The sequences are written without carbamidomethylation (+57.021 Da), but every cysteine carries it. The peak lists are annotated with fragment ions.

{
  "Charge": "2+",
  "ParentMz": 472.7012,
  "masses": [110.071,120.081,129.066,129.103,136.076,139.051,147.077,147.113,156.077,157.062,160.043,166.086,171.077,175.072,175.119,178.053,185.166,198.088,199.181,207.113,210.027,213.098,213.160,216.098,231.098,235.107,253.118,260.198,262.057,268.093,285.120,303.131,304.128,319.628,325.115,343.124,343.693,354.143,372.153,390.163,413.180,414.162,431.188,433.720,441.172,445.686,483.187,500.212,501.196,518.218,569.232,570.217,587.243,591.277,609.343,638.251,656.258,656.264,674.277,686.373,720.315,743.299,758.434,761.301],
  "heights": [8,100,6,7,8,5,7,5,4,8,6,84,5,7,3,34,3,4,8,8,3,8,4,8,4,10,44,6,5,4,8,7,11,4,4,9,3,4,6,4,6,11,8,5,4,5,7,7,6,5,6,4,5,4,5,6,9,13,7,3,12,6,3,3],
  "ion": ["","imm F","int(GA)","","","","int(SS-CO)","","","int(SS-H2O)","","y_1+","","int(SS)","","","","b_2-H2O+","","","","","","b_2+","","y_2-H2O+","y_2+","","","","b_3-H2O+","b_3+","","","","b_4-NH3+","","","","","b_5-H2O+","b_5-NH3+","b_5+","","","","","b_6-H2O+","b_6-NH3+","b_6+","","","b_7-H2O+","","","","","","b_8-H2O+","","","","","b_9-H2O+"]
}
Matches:
- QSSGASSSSF [confident]
Mods: none
Formula: C37H57N11O18
Mass error: -0.5 ppm
Intensity explained: 58%
Backbone bonds with an ion: 6 of 9
Protein: ATP-dependent RNA helicase DDX3X (DDX3X, O00571)
Position in protein: 604-613
Neutral mass: 943.388 Da
Cleavage: one end was not made by the enzyme
Residues the ladder does not order: Q1-S2, G4-A5

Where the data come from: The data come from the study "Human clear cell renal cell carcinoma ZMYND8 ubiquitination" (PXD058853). Origin (species): Homo sapiens. Conditions of this sample: strain: HEK293T; material: cell lysate immunoprecipitate; genotype: overexpression of tagged ZMYND8, ubiquitin and SPOP. The digestion used trypsin. Spectrometer: LTQ Orbitrap Elite. Fragment m/z values are singly charged equivalents where a charge could be assigned, and as recorded otherwise.